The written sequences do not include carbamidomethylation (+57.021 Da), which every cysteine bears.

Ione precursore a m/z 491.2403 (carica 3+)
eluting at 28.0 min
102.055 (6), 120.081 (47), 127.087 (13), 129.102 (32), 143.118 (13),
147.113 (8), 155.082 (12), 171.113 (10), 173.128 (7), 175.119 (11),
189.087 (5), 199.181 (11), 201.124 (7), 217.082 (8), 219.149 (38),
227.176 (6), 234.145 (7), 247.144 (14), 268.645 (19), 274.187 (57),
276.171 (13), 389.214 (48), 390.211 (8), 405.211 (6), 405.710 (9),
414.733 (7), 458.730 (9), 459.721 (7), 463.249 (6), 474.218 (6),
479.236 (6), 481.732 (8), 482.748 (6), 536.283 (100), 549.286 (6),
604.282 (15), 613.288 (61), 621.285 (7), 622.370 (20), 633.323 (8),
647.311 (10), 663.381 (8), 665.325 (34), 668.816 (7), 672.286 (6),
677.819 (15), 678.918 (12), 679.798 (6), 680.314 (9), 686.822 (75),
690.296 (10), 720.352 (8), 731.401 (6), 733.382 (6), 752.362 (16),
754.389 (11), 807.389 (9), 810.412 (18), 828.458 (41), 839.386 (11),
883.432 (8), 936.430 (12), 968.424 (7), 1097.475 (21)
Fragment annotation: 102.055 imm E; 120.081 imm F; 175.119 y1; 189.087 ES-CO internal; 217.082 ES internal; 219.149 a2; 247.144 b2; 268.645 y4 2+; 274.187 y2; 276.171 FK internal; 389.214 y3; 405.211 FKE internal; 474.218 KEES internal; 536.283 y4; 604.282 y10-H2O 2+; 613.288 y10 2+; 633.323 b5; 647.311 y5-H2O; 665.325 y5; 677.819 y11-H2O 2+; 686.822 y11 2+; 720.352 b6; 752.362 y6; 807.389 b7; 839.386 y7; 936.430 b8; 968.424 y8; 1097.475 y9
Peptide call: VFKEESSEFDVR, 0.99
Precursor error: -0.0 ppm
Explained intensity: 65%
Bond coverage: 11 of 11
Residues whose order the peaks leave open: none

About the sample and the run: Sample conditions: run type: standard. Peptides were fragmented with HCD. Origin: chemical peptide synthesis.